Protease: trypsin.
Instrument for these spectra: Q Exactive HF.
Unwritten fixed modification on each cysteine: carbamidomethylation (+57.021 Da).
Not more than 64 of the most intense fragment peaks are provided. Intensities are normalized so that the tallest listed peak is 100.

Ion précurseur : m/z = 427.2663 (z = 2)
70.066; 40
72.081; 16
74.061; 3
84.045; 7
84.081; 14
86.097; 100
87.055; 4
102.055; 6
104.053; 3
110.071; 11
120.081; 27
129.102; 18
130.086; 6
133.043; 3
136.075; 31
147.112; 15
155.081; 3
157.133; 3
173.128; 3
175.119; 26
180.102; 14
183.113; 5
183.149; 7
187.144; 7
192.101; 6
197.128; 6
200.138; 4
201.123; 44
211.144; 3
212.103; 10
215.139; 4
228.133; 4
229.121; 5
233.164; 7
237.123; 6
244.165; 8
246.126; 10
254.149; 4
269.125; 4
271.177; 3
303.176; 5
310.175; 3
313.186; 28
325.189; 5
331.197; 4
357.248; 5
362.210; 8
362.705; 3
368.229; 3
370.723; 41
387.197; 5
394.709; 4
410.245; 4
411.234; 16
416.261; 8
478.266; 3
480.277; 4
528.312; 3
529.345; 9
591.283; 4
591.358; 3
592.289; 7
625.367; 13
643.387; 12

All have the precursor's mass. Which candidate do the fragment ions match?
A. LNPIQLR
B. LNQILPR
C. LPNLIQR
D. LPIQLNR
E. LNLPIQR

C

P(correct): 99%
Ions assigned: 175.12 y1+; 303.18 y2+; 416.26 y3+; 529.35 y4+; 643.39 y5+; 370.72 y6++; 211.14 b2+; 325.19 b3+; 362.21 y6-NH3++; 183.15 a2+; 70.07 immonium P; 84.05 immonium Q-NH3; 86.10 immonium L/I; 87.06 immonium N